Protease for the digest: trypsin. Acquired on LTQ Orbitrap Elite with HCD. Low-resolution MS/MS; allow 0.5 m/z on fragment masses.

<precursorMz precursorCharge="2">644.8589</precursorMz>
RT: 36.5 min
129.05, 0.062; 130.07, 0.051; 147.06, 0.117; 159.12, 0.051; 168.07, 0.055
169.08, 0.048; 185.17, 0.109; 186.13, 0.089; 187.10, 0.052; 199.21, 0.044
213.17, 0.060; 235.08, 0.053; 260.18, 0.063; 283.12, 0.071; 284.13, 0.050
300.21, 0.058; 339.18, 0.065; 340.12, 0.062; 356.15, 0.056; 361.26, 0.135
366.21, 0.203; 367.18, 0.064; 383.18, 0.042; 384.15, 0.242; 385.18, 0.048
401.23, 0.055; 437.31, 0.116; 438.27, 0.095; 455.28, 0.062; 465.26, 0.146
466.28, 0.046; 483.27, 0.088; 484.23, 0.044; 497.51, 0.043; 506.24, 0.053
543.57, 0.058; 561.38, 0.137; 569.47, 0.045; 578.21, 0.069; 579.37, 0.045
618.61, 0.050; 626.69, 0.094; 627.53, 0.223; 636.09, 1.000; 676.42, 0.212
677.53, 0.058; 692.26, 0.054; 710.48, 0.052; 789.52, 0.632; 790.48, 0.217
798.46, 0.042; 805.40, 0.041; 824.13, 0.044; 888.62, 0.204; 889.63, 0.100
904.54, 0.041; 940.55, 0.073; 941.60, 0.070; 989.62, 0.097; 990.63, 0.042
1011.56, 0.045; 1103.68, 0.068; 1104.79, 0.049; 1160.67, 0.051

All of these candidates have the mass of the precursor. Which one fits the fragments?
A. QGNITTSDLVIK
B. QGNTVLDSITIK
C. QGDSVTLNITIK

B fits best. Matched fragment ions of the b and y series: 8 for A, 14 for B and 6 for C.

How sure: very high
What each peak is: 129.05 [y1-18]; 147.06 [y1]; 168.07 [b2-18]; 186.13 [b2]; 260.18 [y2]; 283.12 [b3-17]; 300.21 [b3]; 361.26 [y3]; 383.18 [b4-18]; 384.15 [b4-17]; 385.18 [b4-17+i]; 401.23 [b4]; 483.27 [b5-17]; 561.38 [y5]; 636.09 [prec-18^2]; 676.42 [y6]; 677.53 [y6+i]; 710.48 [b7-18]; 789.52 [y7]; 790.48 [y7+i]; 798.46 [b8-17]; 888.62 [y8]; 889.63 [y8+i]; 989.62 [y9]; 990.63 [y9+i]; 1011.56 [b10-18]; 1103.68 [y10]; 1104.79 [y10+i]; 1160.67 [y11]